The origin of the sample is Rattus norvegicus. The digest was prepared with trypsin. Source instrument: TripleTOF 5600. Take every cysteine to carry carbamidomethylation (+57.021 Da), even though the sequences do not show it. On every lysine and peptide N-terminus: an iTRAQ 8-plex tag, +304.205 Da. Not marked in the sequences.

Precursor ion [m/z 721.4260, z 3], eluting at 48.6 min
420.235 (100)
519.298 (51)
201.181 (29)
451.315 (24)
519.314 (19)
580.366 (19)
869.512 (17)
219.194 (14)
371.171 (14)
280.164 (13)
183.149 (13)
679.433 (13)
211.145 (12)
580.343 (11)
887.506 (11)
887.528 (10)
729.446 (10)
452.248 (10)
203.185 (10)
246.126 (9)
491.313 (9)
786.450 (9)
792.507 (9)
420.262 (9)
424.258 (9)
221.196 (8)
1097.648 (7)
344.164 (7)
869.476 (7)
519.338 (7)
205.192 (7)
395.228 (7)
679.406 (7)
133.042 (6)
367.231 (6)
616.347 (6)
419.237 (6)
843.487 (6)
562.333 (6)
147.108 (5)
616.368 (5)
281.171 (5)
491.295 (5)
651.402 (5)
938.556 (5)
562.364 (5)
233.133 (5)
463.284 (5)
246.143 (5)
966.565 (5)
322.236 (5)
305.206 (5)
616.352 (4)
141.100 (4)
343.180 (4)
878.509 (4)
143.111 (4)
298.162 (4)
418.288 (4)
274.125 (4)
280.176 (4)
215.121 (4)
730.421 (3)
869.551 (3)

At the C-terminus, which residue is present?
That is lysine (K).

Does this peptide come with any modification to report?
Modifications to report: none.

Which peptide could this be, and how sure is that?
DVPLGTPLCIIVEK 0.99

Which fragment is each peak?
| m/z | ion |
|---|---|
| 133.042 | immonium C(cam) |
| 367.231 | internal-VPLG |
| 420.235 | b(1)+ |
| 451.315 | y(1)+ |
| 491.313 | a(2)+ |
| 519.314 | b(2)+ |
| 580.366 | y(2)+ |
| 616.368 | b(3)+ |
| 679.433 | y(3)+ |
| 729.446 | b(4)+ |
| 792.507 | y(4)+ |
| 869.512 | b(6)-H2O+ |
| 887.506 | b(6)+ |
| 966.565 | b(7)-H2O+ |
| 1097.648 | b(8)+ |

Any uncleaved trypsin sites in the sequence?
The peptide contains none.

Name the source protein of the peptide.
Dihydrolipoyllysine-residue acetyltransferase component of pyruvate dehydrogenase complex, mitochondrial (Dlat, P08461), residues 273 to 286.

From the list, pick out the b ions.
b1, b2, b3, b4, b6 and b8.